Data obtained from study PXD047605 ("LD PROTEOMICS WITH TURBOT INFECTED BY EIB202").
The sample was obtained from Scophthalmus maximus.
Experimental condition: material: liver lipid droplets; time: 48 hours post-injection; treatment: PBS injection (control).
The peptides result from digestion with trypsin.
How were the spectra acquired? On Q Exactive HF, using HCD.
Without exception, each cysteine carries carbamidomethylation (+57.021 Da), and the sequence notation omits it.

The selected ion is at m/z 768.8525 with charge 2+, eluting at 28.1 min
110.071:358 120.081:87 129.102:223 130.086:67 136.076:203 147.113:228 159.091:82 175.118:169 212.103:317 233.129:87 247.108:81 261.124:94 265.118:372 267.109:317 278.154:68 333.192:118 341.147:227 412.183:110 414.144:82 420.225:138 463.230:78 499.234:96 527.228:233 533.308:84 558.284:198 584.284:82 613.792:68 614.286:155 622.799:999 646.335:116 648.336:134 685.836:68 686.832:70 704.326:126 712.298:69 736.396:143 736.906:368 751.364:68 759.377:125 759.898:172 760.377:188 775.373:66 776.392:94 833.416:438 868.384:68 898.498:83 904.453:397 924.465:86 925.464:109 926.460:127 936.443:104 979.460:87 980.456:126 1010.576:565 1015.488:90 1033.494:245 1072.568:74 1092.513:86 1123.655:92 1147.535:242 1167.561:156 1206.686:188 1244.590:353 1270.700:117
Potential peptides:
1. EYPNEAGQDLSWK, 99%
Elemental formula: C68H97N17O24 | Calculated mass: 1535.6892 Da | Intensity explained: 51% | Species: Scophthalmus maximus | Observed mass: 1535.690 Da
Ions assigned: 622.799 = y11²⁺ | 833.416 = y7 | 904.453 = y8 | 265.118 = a2 | 1244.590 = y11 | 212.103 = internal PN | 1033.494 = y9 | 1147.535 = y10 | 147.113 = y1 | 341.147 = internal PNE | 129.102 = y1-H2O | 136.076 = Imm-Y | 614.286 = y11-NH3²⁺ | 420.225 = y3 | 648.336 = y5 | 704.326 = y12²⁺ | 333.192 = y2 | 412.183 = internal PNEA | 776.392 = y6 | 261.124 = internal YP | 1015.488 = y9-H2O | 233.129 = internal YP-CO | 533.308 = y4 | 159.091 = Imm-W | 613.792 = y11-H2O²⁺ | 130.086 = y1-NH3
Probable co-eluting peptide: HEM[+15.9949]LPANLLQAQR (2+), giving 175.118 = y1 | 267.109 = b2 | 414.144 = b3 | 527.228 = b4 | 1010.576 = y9 | 1123.655 = y10 | 1270.700 = y11